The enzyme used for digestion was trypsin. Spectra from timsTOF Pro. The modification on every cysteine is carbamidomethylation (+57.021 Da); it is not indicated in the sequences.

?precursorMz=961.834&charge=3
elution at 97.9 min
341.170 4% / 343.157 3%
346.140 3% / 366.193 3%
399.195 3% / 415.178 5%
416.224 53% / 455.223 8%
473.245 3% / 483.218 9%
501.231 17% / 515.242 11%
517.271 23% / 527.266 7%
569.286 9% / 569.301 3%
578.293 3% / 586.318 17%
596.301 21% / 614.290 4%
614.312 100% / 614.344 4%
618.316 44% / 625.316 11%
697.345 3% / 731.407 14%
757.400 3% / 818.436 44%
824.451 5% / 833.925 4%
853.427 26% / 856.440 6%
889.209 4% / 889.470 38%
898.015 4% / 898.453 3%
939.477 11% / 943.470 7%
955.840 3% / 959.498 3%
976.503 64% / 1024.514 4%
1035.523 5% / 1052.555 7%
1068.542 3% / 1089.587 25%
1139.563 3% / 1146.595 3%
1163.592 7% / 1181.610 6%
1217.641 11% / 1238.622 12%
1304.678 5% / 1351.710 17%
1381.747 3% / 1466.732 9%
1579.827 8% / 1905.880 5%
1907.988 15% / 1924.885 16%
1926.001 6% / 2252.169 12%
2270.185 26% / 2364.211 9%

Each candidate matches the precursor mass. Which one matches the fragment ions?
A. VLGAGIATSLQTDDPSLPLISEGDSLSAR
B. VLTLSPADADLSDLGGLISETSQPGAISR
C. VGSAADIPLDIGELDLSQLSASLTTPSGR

C, peptide VGSAADIPLDIGELDLSQLSASLTTPSGR.

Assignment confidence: very strong, 98%
Ion assignments:
m/z 416.224: y4
m/z 517.271: y5
m/z 618.316: y6
m/z 731.407: y7
m/z 818.436: y8
m/z 889.470: y9
m/z 976.503: y10
m/z 1089.587: y11
m/z 1217.641: y12
m/z 1304.678: y13
m/z 2270.185: y22
m/z 501.231: b6
m/z 614.312: b7
m/z 824.451: b9
m/z 939.477: b10
m/z 1052.555: b11
m/z 1238.622: b13
m/z 1351.710: b14
m/z 1466.732: b15
m/z 1579.827: b16
m/z 1907.988: b19
m/z 399.195: y4-NH3
m/z 2252.169: y22-H2O
m/z 483.218: b6-H2O
m/z 596.301: b7-H2O
m/z 586.318: a7
m/z 955.840: prec-H2O³⁺
m/z 625.316: internal PLDIGE